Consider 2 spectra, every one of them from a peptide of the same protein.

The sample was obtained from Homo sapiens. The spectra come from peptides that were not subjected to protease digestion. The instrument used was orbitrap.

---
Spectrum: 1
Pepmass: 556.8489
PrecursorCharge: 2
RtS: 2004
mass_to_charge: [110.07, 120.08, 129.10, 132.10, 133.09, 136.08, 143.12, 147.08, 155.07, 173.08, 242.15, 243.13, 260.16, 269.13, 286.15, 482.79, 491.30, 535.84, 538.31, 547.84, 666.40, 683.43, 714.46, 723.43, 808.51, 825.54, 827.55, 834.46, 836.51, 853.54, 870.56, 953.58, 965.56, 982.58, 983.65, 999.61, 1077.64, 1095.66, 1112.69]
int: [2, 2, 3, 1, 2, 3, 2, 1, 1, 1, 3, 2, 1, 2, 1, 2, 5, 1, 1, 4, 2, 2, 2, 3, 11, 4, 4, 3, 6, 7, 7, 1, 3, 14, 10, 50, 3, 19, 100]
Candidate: ERIRKGLQL (secure, 99%)
Peak labels: 132.10 -> y1; 260.16 -> y2; 714.46 -> y6; 827.55 -> y7; 983.65 -> y8; 286.15 -> b2; 683.43 -> b5; 853.54 -> b7; 491.30 -> b8²⁺; 242.15 -> y2-H2O; 243.13 -> y2-NH3; 269.13 -> b2-NH3; 538.31 -> b4-NH3; 666.40 -> b5-NH3; 723.43 -> b6-NH3; 836.51 -> b7-NH3; 482.79 -> b8-NH3²⁺; 825.54 -> a7; 547.84 -> p-H2O²⁺; 1112.69 -> p

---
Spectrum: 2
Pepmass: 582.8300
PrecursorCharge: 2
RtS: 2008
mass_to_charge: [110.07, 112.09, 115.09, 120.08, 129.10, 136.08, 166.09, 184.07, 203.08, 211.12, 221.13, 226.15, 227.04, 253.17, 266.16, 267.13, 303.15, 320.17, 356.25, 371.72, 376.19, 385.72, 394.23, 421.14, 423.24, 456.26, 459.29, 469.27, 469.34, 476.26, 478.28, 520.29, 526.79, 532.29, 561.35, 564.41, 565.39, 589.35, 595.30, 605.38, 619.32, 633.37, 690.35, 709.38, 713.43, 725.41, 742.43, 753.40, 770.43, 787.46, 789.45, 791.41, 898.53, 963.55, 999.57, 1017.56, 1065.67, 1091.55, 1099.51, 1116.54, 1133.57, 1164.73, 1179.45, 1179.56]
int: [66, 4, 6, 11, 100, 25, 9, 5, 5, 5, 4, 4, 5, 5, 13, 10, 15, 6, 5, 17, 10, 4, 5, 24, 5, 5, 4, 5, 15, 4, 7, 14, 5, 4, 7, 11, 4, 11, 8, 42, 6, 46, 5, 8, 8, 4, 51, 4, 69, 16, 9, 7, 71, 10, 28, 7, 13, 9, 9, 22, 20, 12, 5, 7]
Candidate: YRVTIHKTF (secure, 99%)
Peak labels: 166.09 -> y1; 267.13 -> y2; 532.29 -> y4; 320.17 -> b2; 520.29 -> b4; 633.37 -> b5; 770.43 -> b6; 385.72 -> b6²⁺; 898.53 -> b7; 999.57 -> b8; 303.15 -> b2-NH3; 753.40 -> b6-NH3; 605.38 -> a5; 742.43 -> a6; 110.07 -> imm. H; 112.09 -> imm. R-NH3; 120.08 -> imm. F; 136.08 -> imm. Y

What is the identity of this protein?
Pre-mRNA-processing-splicing factor 8 (PRPF8, Q6P2Q9).